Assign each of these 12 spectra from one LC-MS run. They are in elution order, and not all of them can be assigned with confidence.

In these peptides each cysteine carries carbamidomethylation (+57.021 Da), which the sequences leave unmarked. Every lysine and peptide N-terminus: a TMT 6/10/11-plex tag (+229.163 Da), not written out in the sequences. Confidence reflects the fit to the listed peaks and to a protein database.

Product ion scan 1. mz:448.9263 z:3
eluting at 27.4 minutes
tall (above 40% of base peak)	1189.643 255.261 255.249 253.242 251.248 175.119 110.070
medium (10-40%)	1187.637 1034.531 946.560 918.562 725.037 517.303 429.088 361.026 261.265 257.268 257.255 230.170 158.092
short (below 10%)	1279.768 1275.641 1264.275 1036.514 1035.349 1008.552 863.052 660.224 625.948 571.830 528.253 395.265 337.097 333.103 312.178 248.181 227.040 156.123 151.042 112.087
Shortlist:
1. TKEESHR (moderate, 80%)
Ion assignments:
- 110.070: immonium H
- 112.087: immonium R-NH3
- 158.092: y1-NH3
- 175.119: y1
- 230.170: intact tag
- 312.178: y2
- 517.303: b5²⁺
- 528.253: y4
- 918.562: a4
- 946.560: b4

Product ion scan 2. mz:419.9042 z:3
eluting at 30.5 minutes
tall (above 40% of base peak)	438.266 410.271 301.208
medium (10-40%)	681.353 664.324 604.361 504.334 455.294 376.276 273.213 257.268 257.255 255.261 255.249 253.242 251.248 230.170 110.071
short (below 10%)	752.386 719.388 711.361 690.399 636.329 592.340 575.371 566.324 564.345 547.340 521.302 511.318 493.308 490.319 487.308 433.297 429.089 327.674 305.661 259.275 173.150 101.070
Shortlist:
1. HASENNK (weak, 60%)
Ion assignments:
- 110.071: immonium H
- 230.170: intact tag
- 327.674: b4²⁺
- 376.276: y1
- 410.271: a2
- 438.266: b2
- 490.319: y2
- 604.361: y3
- 636.329: b4-H2O

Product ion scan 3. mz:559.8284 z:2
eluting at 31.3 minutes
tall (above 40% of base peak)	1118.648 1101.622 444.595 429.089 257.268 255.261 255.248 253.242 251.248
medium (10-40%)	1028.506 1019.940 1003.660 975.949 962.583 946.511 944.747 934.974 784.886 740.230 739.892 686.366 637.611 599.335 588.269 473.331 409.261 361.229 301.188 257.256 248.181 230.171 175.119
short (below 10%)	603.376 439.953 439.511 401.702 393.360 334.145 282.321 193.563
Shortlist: unassigned

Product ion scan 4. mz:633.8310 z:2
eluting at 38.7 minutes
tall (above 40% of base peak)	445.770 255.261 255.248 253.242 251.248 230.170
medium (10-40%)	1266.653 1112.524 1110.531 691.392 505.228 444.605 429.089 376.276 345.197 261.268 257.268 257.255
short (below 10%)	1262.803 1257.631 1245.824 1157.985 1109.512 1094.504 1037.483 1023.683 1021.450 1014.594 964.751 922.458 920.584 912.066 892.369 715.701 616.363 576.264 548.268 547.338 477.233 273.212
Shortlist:
1. DCAGSGNK (moderate, 65%)
Ion assignments:
- 230.170: intact tag
- 345.197: b1
- 376.276: y1
- 477.233: a2
- 505.228: b2
- 547.338: y3
- 548.268: a3
- 576.264: b3
- 616.363: y4-H2O
- 691.392: y5
- 922.458: y7
- 1266.653: parent

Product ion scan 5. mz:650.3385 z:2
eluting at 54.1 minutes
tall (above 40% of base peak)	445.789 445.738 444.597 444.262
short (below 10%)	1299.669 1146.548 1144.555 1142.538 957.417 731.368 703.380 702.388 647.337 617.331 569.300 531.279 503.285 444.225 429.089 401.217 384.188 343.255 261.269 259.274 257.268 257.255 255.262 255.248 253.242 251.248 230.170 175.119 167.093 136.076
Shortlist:
1. ICNNPAPER (moderate, 75%)
Ion assignments:
- 175.119: y1
- 230.170: intact tag
- 343.255: b1
- 384.188: y3-NH3
- 401.217: y3
- 503.285: b2
- 569.300: y5
- 617.331: b3
- 703.380: a4
- 731.368: b4
- 957.417: y8
- 1299.669: parent

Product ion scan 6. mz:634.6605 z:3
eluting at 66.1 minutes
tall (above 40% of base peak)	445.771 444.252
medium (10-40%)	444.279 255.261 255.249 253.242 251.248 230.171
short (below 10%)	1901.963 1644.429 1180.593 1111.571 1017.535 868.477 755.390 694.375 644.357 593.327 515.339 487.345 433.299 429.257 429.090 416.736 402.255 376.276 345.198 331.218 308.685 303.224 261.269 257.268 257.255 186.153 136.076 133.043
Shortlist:
1. EREQLCYTCGK (strong, 90%)
Ion assignments:
- 133.043: immonium C(cam)
- 136.076: immonium Y
- 230.171: intact tag
- 331.218: a1
- 376.276: y1
- 433.299: y2
- 593.327: y3
- 644.357: b3
- 694.375: y4
- 755.390: b4-NH3
- 868.477: b5-NH3
- 1901.963: parent

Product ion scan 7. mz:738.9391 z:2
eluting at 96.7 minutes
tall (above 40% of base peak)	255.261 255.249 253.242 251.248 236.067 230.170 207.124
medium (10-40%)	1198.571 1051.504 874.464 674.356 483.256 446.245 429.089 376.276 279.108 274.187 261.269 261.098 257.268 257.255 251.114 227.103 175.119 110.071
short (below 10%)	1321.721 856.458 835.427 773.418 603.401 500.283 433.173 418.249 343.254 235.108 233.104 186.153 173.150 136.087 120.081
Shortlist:
1. SELDVTVQK (moderate, 75%)
Ion assignments:
- 230.170: intact tag
- 376.276: y1
- 418.249: a2
- 446.245: b2
- 603.401: y3
- 674.356: b4
- 773.418: b5
- 856.458: b6-H2O
- 874.464: b6

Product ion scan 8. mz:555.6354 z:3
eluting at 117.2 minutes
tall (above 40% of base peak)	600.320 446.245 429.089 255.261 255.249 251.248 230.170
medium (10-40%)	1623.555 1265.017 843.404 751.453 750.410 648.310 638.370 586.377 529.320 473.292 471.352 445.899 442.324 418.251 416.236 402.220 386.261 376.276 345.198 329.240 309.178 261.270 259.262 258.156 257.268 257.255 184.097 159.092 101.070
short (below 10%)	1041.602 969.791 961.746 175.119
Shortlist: no reliable match

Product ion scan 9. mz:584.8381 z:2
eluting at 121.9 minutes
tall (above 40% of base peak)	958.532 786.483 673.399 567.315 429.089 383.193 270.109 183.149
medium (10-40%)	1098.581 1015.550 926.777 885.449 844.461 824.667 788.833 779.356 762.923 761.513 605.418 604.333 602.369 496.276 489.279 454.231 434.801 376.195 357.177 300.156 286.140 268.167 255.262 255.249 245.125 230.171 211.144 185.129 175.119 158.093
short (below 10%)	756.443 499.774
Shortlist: no peptide assigned

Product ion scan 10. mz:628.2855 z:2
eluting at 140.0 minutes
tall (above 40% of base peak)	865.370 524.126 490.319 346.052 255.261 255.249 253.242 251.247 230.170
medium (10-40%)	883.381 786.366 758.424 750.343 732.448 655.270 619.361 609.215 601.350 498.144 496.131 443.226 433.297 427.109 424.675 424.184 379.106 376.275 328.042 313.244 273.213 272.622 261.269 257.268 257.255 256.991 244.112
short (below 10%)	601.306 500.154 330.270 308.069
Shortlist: no peptide assigned

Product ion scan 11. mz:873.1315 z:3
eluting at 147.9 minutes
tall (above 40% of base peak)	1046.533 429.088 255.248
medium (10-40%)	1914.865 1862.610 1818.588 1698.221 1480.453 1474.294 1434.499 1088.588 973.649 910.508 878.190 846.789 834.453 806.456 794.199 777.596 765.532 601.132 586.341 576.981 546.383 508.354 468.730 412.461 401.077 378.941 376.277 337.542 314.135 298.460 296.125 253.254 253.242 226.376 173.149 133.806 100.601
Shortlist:
1. LQDTFPDVPSEIQEENGIK (moderate, 80%)
Ion assignments:
- 296.125: int PSE-H2O
- 314.135: int PSE
- 376.277: y1
- 546.383: y3
- 586.341: b3
- 834.453: b5
- 1046.533: b7

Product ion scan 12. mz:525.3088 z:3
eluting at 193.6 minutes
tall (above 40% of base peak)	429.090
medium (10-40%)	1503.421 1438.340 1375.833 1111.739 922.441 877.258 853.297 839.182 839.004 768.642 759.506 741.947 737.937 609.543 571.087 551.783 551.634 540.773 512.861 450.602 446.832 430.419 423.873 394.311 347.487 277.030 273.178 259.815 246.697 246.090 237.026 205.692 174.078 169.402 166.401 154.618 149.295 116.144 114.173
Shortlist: no peptide assigned

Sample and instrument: The biological source of the sample is Cyprinodon variegatus. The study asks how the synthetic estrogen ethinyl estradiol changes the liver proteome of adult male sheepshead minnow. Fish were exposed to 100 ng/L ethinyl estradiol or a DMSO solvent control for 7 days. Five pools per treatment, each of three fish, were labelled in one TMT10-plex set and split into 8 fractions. Sample details: run type: fraction series; material: liver; sex: male; TMT mix: 5 ethinyl estradiol 100 ng/L pools and 5 solvent control (DMSO) pools; time: 7 days exposure. Cleaved with trypsin. The instrument in this experiment was LTQ Orbitrap Elite.